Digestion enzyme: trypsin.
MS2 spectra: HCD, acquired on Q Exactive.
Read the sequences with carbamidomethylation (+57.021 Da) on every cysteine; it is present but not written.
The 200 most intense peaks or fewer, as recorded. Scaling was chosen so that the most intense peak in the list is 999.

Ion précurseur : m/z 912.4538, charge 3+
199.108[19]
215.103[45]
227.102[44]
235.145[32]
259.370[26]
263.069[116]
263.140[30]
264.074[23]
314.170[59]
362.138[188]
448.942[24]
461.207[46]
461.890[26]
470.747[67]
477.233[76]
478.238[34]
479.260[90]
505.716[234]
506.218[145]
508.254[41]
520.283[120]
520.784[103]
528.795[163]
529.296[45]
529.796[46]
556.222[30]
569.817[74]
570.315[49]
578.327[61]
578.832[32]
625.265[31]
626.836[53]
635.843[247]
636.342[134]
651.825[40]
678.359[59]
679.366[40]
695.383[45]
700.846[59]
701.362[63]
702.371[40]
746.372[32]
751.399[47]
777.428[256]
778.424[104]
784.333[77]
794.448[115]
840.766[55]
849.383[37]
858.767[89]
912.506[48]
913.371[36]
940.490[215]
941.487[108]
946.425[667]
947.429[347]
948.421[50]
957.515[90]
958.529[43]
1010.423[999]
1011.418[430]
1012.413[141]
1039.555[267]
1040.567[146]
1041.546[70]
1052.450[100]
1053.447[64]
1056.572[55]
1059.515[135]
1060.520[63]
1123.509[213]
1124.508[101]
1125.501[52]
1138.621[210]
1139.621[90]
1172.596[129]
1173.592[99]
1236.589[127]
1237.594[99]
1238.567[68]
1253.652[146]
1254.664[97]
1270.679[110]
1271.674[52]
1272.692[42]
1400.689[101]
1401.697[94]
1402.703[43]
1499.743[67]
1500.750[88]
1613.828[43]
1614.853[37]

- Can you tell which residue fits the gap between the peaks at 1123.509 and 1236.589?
  Delta = 113.080; match: leucine or isoleucine (L/I) (residue mass 113.084).

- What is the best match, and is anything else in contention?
  (pyro)-QERPLAVYVVDM(ox)VLLPEEM(ox)FGER
Match confidence: very strong, 99%

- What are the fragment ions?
    1010.42 y8
  946.43 y8-64
  1011.42 y8+i
  947.43 y8-64+i
  1039.56 b9
  777.43 b7
  505.72 y8^2
  940.49 b8
  1123.51 y9
  1138.62 b10
  362.14 int(VDM(ox))
  1040.57 b9+i
  1253.65 b11
  506.22 y8^2+i
  1012.41 y8+2i
  1059.52 y9-64
  1172.60 y10-64
  1236.59 y10
  520.28 b9^2
  263.07 int(DM(ox))
  941.49 b8+i
  520.78 b9^2+i
  1124.51 y9+i
  1400.69 b12
  1237.59 y10+i
  1173.59 y10-64+i
  1254.66 b11+i
  1401.70 b12+i
  1139.62 b10+i
  1500.75 b13+i
  784.33 y6
  477.23 int(YVVD)
  569.82 b10^2
  470.75 b8^2
  1499.74 b13
  1060.52 y9-64+i
  314.17 int(VVD)
  678.36 b6
  700.85 b12^2
  570.32 b10^2+i
  461.21 int(VVDM(ox))
  215.10 int(VD)
  227.10 int(PE)
  1402.70 b12+2i
  508.25 y4
  679.37 b6+i
  478.24 int(YVVD)+i
  235.15 int(VY-28)
  263.14 int(VY)
  264.07 int(DM(ox))+i
  199.11 int(PE-28)